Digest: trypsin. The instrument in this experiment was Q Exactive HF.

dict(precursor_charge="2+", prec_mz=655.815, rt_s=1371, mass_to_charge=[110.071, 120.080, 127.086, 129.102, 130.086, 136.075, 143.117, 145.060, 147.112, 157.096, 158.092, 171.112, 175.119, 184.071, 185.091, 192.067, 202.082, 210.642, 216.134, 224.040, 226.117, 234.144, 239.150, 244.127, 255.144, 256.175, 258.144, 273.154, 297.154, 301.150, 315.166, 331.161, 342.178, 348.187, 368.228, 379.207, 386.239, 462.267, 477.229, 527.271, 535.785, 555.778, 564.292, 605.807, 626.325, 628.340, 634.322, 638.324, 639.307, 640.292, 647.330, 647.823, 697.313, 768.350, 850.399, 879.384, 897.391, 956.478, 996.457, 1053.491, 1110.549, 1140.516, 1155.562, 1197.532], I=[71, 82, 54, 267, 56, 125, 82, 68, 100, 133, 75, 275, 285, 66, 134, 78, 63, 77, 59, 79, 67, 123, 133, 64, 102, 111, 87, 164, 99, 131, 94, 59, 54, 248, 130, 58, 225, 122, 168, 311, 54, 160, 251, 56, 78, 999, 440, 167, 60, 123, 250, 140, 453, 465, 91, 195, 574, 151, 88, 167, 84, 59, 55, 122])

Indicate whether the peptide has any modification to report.
The answer is no.

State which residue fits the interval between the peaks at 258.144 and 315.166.
Spacing 57.022 -> glycine (G), residue mass 57.021.

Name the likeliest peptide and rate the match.
LGSGVEAGYENSK (prob. 99%)

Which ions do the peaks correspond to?
y8+ (897.391), y7+ (768.350), y6+ (697.313), b2+ (171.112), y1-H2O+ (129.102), y3+ (348.187), y8-H2O+ (879.384), y4+ (477.229), y10+ (1053.491), internal GSGV (301.150), immonium Y (136.075), y5+ (640.292), y2+ (234.144), y12+ (1197.532), y1+ (147.112), b4-H2O+ (297.154), b4+ (315.166), y9+ (996.457), b3+ (258.144), a2+ (143.117), internal SGV-H2O (226.117), internal GSG-H2O (184.071), internal SGV (244.127), internal GSG (202.082), y3-NH3+ (331.161), y11+ (1140.516), y2-H2O+ (216.134), y1-NH3+ (130.086)

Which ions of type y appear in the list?
y1, y2, y3, y4, y5, y6, y7, y8, y9, y10, y11 and y12.

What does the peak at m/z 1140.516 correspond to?
The ion y11+ gives the peak at m/z 1140.516; it corresponds to the last 11 residues (SGVEAGYENSK), charge 1+.

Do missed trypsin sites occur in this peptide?
Zero missed sites.